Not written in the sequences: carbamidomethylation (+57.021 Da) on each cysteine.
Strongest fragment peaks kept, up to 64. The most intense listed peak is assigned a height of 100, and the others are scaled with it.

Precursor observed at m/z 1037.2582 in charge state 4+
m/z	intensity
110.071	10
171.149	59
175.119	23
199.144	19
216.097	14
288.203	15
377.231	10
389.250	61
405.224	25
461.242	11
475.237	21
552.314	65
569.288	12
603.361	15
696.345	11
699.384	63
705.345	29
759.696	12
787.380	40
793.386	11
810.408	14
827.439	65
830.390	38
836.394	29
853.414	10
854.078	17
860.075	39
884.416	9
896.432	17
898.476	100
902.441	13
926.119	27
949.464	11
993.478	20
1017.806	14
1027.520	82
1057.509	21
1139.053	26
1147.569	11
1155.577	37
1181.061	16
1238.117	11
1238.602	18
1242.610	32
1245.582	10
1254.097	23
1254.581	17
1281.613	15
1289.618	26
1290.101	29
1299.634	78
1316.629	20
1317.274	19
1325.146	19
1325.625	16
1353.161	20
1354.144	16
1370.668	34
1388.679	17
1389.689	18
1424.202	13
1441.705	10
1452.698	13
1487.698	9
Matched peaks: [(110.071, "immonium H"), (171.149, "a2"), (175.119, "y1"), (199.144, "b2"), (216.097, "internal SQ"), (288.203, "y2"), (389.250, "y3"), (405.224, "internal PGIH"), (552.314, "y4"), (569.288, "y9-H2O 2+"), (603.361, "b6"), (699.384, "y5"), (810.408, "y6-NH3"), (827.439, "y6"), (836.394, "y15 2+"), (898.476, "y7"), (902.441, "b24 3+"), (926.119, "b25 3+"), (1027.520, "y8"), (1147.569, "b21-H2O 2+"), (1155.577, "y9"), (1238.117, "b22 2+"), (1242.610, "y10"), (1281.613, "y11-H2O"), (1299.634, "y11"), (1316.629, "y35 3+"), (1353.161, "b24 2+"), (1370.668, "y12"), (1388.679, "b25 2+"), (1424.202, "b26 2+"), (1441.705, "y13"), (1452.698, "b27 2+"), (1487.698, "b28-NH3 2+")]
Possible peptides: {"VVPGIHPYFHIGSNALNHTEQYTEAAGSQEAQFYTLR": "90%"}
Mods: none
Molecular formula: C187H273N51O57
Error: +0.1 ppm
Matched intensity: 63%
Source protein: Xaa-Arg dipeptidase (PM20D2, Q8IYS1)
Residues: 360-396
Organism: Homo sapiens
Observed mass: 4145.004 Da
Order not fixed by the main ion series: P3-H6, P7-Y22, T23-E24

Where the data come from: The sample analysed here came from Homo sapiens. The method of fragmentation was HCD.